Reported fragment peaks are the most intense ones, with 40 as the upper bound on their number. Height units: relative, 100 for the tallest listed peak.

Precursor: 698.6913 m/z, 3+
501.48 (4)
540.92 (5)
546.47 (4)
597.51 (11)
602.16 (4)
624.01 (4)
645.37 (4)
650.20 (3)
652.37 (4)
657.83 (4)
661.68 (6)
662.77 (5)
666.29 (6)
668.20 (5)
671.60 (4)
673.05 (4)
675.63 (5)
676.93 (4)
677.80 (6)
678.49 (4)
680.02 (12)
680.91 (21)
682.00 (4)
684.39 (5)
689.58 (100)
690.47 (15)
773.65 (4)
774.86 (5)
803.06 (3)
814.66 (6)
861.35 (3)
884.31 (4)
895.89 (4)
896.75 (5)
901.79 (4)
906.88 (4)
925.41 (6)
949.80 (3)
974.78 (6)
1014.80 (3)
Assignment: AGEAKDHTGNVLQQVGDQVK, probability 90%
Modified residues: none
Elemental formula: C87H144N28O32
Error: +0.9 ppm
Matched intensity: 5%
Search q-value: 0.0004
Protein match: BAT2 N-terminal domain-containing protein (SELMODRAFT_446880, D8SV41)
Protein positions: 1182-1201
Taxon: Selaginella moellendorffii
Neutral mass: 2093.052 Da
Order not shown by the fragments: A1-L12, V15-K20
Annotated peaks: 597.51 is b12++; 645.37 is y6

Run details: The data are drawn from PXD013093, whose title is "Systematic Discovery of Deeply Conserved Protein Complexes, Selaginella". The biological source of the sample is Selaginella moellendorffii. Sample details: run type: fraction series; material: green tissue; extract: native protein extract, size exclusion chromatography; fraction: SEC fraction 30. Digestion: trypsin. Spectra from Orbitrap Fusion Lumos. Fragment m/z values are accurate only to about 0.5.